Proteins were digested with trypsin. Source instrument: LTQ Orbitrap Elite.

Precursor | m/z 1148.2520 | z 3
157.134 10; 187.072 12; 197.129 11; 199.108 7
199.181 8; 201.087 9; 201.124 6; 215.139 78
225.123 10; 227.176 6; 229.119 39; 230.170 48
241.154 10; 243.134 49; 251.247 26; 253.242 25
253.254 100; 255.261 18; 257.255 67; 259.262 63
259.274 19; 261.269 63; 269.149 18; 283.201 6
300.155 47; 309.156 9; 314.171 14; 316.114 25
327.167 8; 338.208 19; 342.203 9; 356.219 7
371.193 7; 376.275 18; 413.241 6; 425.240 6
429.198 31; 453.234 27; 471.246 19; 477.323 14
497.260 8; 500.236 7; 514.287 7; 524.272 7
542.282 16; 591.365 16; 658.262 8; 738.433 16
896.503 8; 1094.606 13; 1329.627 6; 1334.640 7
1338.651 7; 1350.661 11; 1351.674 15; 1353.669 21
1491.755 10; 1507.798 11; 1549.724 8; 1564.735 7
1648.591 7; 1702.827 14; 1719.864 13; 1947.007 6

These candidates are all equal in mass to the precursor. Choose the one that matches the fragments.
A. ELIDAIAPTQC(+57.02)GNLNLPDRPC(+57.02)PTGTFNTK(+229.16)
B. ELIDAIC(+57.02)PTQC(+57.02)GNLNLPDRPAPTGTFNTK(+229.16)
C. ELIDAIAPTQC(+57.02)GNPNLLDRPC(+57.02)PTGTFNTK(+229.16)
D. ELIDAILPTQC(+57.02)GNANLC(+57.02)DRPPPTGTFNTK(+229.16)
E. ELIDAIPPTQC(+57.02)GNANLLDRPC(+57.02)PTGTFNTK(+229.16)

Pick A, ELIDAIAPTQC(+57.02)GNLNLPDRPC(+57.02)PTGTFNTK(+229.16). Totals of matched b and y ions: 14 for A, 10 for B, 12 for C, 12 for D and 12 for E.

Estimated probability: 0.99
Peak labels:
376.275 y1
477.323 y2
591.365 y3
738.433 y4
896.503 y6
1094.606 y8
1351.674 y10
1507.798 y11
1719.864 y13
1947.007 y15
243.134 b2
356.219 b3
471.246 b4
542.282 b5
1702.827 y13-NH3
1350.661 y22-NH3²⁺
225.123 b2-H2O
338.208 b3-H2O
453.234 b4-H2O
524.272 b5-H2O
215.139 a2
514.287 a5
300.155 internal-IDA
309.156 internal-PTQ-H2O
327.167 internal-PTQ
342.203 internal-LID
371.193 internal-DAIA
413.241 internal-LIDA
658.262 internal-PTQC(+57.02)GN
230.170 intact tag